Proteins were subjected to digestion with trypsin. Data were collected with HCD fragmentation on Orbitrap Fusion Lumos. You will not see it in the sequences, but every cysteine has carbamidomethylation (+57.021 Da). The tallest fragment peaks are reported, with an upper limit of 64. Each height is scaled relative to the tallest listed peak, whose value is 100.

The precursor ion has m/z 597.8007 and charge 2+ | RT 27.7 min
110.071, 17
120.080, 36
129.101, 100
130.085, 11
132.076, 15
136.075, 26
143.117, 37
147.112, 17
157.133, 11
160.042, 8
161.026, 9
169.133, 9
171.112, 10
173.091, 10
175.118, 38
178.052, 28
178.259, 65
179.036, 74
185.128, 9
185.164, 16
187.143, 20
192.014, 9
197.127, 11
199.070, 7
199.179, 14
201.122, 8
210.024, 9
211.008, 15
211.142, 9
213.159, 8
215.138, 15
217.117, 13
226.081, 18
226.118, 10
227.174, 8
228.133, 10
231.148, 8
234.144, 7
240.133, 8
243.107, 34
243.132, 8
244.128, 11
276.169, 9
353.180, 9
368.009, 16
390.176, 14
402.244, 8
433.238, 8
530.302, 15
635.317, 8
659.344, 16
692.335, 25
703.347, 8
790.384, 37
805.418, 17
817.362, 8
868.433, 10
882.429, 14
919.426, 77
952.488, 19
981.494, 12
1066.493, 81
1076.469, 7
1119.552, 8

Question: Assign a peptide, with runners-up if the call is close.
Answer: NQFLGMAAQSK [very strong]

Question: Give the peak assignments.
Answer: 120.080 is F immonium; 129.101 is y1-H2O; 130.085 is y1-NH3; 147.112 is y1; 217.117 is y2-NH3; 226.081 is b2-NH3; 234.144 is y2; 243.107 is b2; 244.128 is y5-NH3^2; 390.176 is b3; 433.238 is y4; 635.317 is y6; 692.335 is y7; 805.418 is y8; 952.488 is y9

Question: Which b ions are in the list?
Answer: b2 and b3.

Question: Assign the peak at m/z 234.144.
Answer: The peak at m/z 234.144 comes from y2, that is, the last 2 residues (SK), charge 1+.